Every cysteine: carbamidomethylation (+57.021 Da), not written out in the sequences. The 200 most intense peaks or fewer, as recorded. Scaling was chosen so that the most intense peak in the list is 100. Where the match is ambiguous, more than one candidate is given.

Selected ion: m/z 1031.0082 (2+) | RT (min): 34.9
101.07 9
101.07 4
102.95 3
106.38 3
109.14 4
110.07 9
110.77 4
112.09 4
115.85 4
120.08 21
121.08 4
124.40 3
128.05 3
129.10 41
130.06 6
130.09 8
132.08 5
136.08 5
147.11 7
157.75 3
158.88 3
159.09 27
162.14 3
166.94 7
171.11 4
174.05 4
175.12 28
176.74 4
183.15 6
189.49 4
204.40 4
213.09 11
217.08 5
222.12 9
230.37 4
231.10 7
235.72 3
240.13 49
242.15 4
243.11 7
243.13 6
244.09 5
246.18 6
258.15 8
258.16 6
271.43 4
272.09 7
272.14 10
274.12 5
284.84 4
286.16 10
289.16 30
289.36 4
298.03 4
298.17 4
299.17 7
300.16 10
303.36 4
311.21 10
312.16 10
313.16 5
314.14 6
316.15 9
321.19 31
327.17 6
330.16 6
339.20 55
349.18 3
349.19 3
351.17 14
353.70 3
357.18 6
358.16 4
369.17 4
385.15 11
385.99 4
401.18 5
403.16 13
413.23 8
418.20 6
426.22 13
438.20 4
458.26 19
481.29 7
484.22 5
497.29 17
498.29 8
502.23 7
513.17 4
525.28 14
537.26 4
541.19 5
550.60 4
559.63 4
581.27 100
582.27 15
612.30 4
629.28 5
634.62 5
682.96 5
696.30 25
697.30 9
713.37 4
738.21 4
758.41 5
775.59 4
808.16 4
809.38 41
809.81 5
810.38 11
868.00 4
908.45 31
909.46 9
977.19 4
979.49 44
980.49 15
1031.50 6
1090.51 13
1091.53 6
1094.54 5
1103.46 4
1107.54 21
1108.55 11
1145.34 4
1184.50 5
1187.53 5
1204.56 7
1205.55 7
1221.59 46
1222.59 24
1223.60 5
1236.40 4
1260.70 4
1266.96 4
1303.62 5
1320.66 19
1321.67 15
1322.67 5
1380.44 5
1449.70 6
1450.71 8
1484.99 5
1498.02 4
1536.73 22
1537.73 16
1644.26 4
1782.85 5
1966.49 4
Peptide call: [Gln->pyro-Glu]-QKVWSEVNQAVLDYENR [99%]
Calculated mass: 2059.9963 Da | Protein match: Glucose-induced degradation protein 8 homolog (GID8, Q9NWU2) | Measured neutral mass: 2060.002 Da
Peak assignments: immonium Q 101.07; immonium R-NH3 112.09; immonium Y 136.08; immonium W 159.09; int AV 171.11; y1 175.12; int SE 217.08; b2-H2O 222.12; b2 240.13; int NQ 243.11; int EN 244.09; int VW-CO 258.16; y2-NH3 272.14; int WS 274.12; int VW 286.16; y2 289.16; int QAV 299.17; a3 311.21; int NQA 314.14; int SEV 316.15; b3-H2O 321.19; b3 339.20; int WSE-H2O 385.15; y3-NH3 401.18; int WSE 403.16; y3 418.20; a4 497.29; a4 iso1 498.29; int VWSE 502.23; b4 525.28; y4 581.27; y4 iso1 582.27; y5 696.30; y5 iso1 697.30; y6 809.38; y6 iso1 810.38; y7 908.45; y7 iso1 909.46; y8 979.49; y8 iso1 980.49; y9-NH3 1090.51; y9 1107.54; y9 iso1 1108.55; y10-NH3 1204.56; y10-NH3 iso1 1205.55; y10 1221.59; y10 iso1 1222.59; y10 iso2 1223.60; y11 1320.66; y11 iso1 1321.67; y11 iso2 1322.67; y12 1449.70; y12 iso1 1450.71; y13 1536.73; y13 iso1 1537.73

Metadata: Source organism: Homo sapiens. Recorded for this sample: clinical group: histologically normal; time: fetal; material: ovary; extract: basic reversed-phase peptide fractionation; method: basic reversed-phase fractionation, LTQ Orbitrap Velos; fraction: 26. Proteolytic enzyme: trypsin. The technique used to fragment the peptides was HCD.